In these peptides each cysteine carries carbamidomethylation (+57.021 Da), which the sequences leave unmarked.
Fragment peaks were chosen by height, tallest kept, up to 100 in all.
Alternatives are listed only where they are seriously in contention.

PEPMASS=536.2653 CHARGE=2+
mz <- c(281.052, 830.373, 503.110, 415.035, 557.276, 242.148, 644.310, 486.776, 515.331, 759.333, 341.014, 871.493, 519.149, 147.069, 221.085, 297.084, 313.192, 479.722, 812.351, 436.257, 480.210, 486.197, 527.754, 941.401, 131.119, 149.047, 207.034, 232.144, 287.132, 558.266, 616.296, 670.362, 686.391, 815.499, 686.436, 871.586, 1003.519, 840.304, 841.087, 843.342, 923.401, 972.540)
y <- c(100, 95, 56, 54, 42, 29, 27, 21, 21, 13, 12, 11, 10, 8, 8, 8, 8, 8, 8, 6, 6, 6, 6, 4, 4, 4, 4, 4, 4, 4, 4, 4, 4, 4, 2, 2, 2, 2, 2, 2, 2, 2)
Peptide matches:
1) IQADSPGGGGGR | near certain
Modifications: none
Elemental formula: C42H70N16O17
Monoisotopic mass: 1070.5105 Da
Precursor error: +5.2 ppm
Matched intensity: 39%
Bond coverage: 6 of 11
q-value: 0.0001
Precursor neutral mass: 1070.516 Da
Order not shown by the fragments: P6-G10, G11-R12
Matched peaks: 232.14 [y_2+], 557.28 [y_7+], 644.31 [y_8+], 759.33 [y_9+], 830.37 [y_10+], 479.72 [y_11++], 242.15 [b_2+], 313.19 [b_3+], 812.35 [y_10-H2O+], 941.40 [y_11-NH3+], 527.75 [precursor-NH3++]

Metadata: Taxonomy: Actinidia chinensis. Peptides were generated by digestion with trypsin. Instrument | TripleTOF 6600.